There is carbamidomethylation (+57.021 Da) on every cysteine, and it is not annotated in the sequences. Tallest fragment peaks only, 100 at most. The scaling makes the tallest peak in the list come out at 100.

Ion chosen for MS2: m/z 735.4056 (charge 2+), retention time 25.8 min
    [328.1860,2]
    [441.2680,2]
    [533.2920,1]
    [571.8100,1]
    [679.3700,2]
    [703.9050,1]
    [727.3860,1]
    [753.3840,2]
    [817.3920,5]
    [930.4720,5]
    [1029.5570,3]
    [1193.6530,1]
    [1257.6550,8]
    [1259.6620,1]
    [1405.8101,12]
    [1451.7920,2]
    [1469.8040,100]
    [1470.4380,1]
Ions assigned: y5+ 533.2920 | y7+ +HM[Oxidation] 817.3920 | y8+ +L 930.4720 | y9+ +V 1029.5570 | y10++ +L 571.8100 | y11+ +D 1257.6550 | b3+ +LVD 328.1860 | b4+ +L 441.2680 | y7-CH4SO+ 753.3840 | y11-CH4SO+ 1193.6530 | precursor+ 1469.8040
Rank 1: LVDLVLHM[Oxidation]ATVDK
Match confidence: 0.99
Formula: C65H112N16O20S | Precursor error: +0.5 ppm | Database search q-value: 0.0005 | Neutral mass: 1468.797 Da

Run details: The sample comes from Phytophthora nicotianae. Sample details: material: zoospore cell body membrane fraction; time: zoospore stage; medium: V8 liquid medium, then 2% water agar for 7 days, zoospores released in water; extract: membrane-enriched (Mem-PER), SDS-PAGE gel band in-gel tryptic digest. Protein digestion was performed with trypsin. Instrument = timsTOF Pro.